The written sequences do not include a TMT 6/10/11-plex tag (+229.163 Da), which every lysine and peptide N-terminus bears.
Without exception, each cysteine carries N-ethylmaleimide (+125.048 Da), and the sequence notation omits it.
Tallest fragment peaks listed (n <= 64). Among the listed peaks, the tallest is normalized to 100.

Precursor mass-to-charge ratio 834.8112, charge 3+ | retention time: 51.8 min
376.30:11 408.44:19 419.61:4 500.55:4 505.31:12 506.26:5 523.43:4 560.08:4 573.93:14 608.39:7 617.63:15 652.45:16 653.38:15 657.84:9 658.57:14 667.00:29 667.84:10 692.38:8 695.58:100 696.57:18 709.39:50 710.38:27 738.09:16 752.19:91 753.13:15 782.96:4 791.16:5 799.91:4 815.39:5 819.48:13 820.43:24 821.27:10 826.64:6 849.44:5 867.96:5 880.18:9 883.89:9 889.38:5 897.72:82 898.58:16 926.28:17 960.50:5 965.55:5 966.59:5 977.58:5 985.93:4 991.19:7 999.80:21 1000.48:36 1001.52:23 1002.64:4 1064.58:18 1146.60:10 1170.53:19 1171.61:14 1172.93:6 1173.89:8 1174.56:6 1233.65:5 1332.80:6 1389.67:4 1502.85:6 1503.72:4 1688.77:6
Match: KLDTTESVGIYQGFEK
Posterior probability: 0.99
Molecular formula: C105[13C]12H187N22[15N]3O34
Theoretical neutral mass: 2501.3986 Da
Share of listed intensity explained: 72%
Bond coverage: 10 of 15
Protein match: Protein kinase C delta type (Prkcd, P28867)
Residues: 301-316
Species: Mus musculus
Precursor neutral mass: 2501.412 Da
Matched peaks:
y1: 376.30
b3++: 408.44
y2: 505.31
b6++: 573.93
b7++: 617.63
y3: 652.45
b8-H2O++: 657.84
b8++: 667.00
y4-NH3: 692.38
b9++: 695.58
y4: 709.39
y4 isotope: 710.38
b10++: 752.19
b3: 815.39
y5-H2O: 819.48
y5-NH3: 820.43
y5-NH3 isotope: 821.27
b12++: 897.72
b13++: 926.28
b14++: 999.80
y6: 1000.48
y6 isotope: 1001.52
b6: 1146.60
y8: 1170.53
y8 isotope: 1171.61
b7: 1233.65
b8: 1332.80
b9: 1389.67
b10: 1502.85
b10 isotope: 1503.72

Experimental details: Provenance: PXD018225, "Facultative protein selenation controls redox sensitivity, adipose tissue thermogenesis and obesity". This one is from Mus musculus. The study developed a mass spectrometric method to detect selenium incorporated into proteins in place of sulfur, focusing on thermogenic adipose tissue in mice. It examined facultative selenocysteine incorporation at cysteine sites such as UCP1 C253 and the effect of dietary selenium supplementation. Digestion was done with trypsin. The fragmentation method was CID, and the measurements were made on LTQ Orbitrap Velos. Fragments were measured at unit resolution, so match them within 0.5 m/z.